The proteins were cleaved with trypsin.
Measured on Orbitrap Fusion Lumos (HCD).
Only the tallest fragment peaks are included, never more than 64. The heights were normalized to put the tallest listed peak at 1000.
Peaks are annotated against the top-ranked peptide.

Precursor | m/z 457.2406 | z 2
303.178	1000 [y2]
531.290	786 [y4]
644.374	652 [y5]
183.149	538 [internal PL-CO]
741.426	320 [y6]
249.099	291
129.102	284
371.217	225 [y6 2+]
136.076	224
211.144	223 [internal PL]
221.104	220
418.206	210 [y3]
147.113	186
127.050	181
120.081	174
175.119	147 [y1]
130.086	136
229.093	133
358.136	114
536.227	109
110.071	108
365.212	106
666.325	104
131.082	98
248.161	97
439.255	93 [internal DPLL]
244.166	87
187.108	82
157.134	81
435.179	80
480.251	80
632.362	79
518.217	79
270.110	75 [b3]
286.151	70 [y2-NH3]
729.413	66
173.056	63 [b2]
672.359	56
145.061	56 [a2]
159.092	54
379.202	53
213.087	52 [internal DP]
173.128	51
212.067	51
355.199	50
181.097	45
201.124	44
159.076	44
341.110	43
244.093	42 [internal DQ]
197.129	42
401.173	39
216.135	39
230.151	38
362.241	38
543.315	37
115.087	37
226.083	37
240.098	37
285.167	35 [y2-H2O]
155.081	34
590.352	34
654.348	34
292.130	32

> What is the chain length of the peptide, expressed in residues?
Peptide length = 8 residues.

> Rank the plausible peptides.
GDPLLDQR
Confidence in the match: 99%

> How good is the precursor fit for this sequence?
The theoretical value, m/z 457.2405, yields a relative error of +0.2 ppm.

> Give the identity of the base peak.
m/z 303.178 is assigned as y2, that is, the last 2 residues (QR), charge 1+.

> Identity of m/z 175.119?
That peak, m/z 175.119, is y1: the last residue (R), charge 1+.